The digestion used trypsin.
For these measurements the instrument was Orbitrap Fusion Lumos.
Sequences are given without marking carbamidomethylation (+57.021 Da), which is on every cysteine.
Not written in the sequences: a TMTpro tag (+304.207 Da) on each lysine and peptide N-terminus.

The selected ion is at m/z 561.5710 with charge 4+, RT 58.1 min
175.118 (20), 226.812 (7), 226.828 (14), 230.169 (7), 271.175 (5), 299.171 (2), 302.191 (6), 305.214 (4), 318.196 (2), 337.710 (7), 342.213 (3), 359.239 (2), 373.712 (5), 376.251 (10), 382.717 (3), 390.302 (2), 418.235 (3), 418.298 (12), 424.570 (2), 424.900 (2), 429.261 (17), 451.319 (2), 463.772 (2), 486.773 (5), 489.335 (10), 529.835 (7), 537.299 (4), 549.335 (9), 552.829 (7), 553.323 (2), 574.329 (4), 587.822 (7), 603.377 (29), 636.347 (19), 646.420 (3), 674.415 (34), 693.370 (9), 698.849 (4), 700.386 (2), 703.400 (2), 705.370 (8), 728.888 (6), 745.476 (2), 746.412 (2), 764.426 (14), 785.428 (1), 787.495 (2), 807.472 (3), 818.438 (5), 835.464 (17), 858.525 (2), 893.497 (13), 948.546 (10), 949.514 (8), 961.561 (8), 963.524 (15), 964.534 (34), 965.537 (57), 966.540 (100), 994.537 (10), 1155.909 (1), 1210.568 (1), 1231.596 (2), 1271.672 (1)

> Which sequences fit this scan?
AINALANPTTN[+0.9840]SYKR 0.98

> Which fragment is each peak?
ion	m/z
y1	175.12
INA internal	299.17
tag ion	305.21
b1	376.25
y8³⁺	424.57
y4²⁺	429.26
y5²⁺	486.77
b2	489.34
y6²⁺	537.30
y7²⁺	587.82
b3	603.38
y8²⁺	636.35
a4	646.42
b4	674.42
y9²⁺	693.37
y10²⁺	728.89
y11²⁺	785.43
b5	787.50

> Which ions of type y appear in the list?
y1, y4, y5, y6, y7, y8, y9, y10 and y11.

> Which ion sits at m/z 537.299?
The peak at m/z 537.299 is y6²⁺: the last 6 residues (TNSYKR), charge 2+.

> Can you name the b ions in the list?
b1, b2, b3, b4 and b5.